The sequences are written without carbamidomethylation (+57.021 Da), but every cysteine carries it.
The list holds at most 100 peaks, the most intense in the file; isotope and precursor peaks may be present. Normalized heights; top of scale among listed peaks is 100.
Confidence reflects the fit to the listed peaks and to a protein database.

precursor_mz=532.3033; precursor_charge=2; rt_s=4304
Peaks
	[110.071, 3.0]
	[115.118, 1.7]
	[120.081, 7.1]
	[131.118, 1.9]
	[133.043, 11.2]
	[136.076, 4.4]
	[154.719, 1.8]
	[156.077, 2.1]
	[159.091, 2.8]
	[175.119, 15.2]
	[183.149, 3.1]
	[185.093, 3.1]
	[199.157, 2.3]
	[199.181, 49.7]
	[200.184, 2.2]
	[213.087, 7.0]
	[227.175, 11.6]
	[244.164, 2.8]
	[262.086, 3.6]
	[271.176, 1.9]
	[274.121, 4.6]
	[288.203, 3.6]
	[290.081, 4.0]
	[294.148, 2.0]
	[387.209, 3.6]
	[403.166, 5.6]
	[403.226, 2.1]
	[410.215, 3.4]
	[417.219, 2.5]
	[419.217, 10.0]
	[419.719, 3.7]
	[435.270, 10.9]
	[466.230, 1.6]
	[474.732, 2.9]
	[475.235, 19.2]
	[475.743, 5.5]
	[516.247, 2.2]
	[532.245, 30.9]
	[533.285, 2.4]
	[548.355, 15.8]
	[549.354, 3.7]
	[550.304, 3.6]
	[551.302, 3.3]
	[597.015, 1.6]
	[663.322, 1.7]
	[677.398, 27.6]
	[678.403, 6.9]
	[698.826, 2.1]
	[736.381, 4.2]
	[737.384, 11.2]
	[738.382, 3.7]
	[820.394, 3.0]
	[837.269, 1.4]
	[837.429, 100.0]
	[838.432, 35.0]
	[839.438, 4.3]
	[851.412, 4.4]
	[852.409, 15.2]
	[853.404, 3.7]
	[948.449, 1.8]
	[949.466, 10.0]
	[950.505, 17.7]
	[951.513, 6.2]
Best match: LLCELFIR, 0.99
Modifications: only the fixed ones | Elemental formula: C49H82N12O12S | Monoisotopic mass: 1062.5896 Da | Intensity explained: 68% | Residues whose order the peaks leave open: none
Assignments: 120.081 immonium F, 133.043 immonium C(cam), 175.119 y_1+, 199.181 a_2+, 200.184 a_2+ isotope, 227.175 b_2+, 262.086 internal CE-CO, 271.176 y_2-NH3+, 274.121 internal LC, 288.203 y_2+, 290.081 internal CE, 387.209 b_3+, 403.166 internal LCE, 410.215 y_6-H2O++, 419.217 y_6++, 419.719 y_6++ isotope, 435.270 y_3+, 516.247 b_4+, 548.355 y_4+, 549.354 y_4+ isotope, 677.398 y_5+, 678.403 y_5+ isotope, 820.394 y_6-NH3+, 837.429 y_6+, 838.432 y_6+ isotope, 839.438 y_6+ 2nd isotope, 950.505 y_7+, 951.513 y_7+ isotope

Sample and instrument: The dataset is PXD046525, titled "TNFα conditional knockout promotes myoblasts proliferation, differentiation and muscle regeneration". The sample was sourced from Mus musculus. The study asks how loss of TNFα in muscle affects myoblast differentiation and which proteins in the TNFα pathway change. Primary myoblasts from floxed control and TNFα conditional knockout mice were differentiated for 2 days, and their nuclear and cytoplasmic proteins were profiled separately. Nuclear/cytoplasmic protein kit extraction, sonication, acetone precipitation, trypsin digestion, DTT/IAA; nanoLC (EASY-nLC 1200, 25 cm C18, 90 min gradient) on Orbitrap Exploris 480 with FAIMS (-45/-65 V), DDA top-25 HCD. Sample conditions: material: primary myoblasts; genotype: floxed control (Tnf flox); time: 2 days differentiation; extract: nuclear protein fraction. Proteins were digested with trypsin. Mass spectrometer Orbitrap Exploris 480, fragmentation HCD.